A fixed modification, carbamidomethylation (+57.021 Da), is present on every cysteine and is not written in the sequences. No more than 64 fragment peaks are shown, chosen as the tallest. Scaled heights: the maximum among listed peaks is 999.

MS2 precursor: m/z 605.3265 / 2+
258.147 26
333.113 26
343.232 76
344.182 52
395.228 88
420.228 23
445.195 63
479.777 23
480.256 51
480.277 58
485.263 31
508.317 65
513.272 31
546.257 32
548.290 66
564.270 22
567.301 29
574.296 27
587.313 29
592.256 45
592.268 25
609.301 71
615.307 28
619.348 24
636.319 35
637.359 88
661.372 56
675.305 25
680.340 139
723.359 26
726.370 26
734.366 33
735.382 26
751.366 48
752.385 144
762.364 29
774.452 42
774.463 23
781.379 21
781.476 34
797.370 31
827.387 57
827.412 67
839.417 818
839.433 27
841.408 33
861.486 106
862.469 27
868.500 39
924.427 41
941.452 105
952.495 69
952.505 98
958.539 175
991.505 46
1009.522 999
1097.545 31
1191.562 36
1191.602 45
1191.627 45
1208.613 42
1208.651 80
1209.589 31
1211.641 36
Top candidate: SLGISDELFTK - confident, 99%
Theoretical neutral mass: 1208.6289 Da
Precursor error: +7.9 ppm
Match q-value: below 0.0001
Order not shown by the fragments: S1-L2, F9-K11
Assigned peaks:
mz,ion
395.23,y3
508.32,y4
637.36,y5
752.39,y6
839.42,y7
952.50,y8
1009.52,y9
258.15,b3
619.35,y5-H2O
734.37,y6-H2O
991.51,y9-H2O
445.20,int ISDE

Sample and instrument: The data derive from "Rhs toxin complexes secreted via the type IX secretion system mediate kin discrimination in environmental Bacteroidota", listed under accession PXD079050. The sample originates from Chryseobacterium nematophagum. The sample: material: culture supernatant (secreted proteins); time: overnight culture; extract: TCA precipitation. For digestion, trypsin was used. The experiment used timsTOF HT as its mass spectrometer.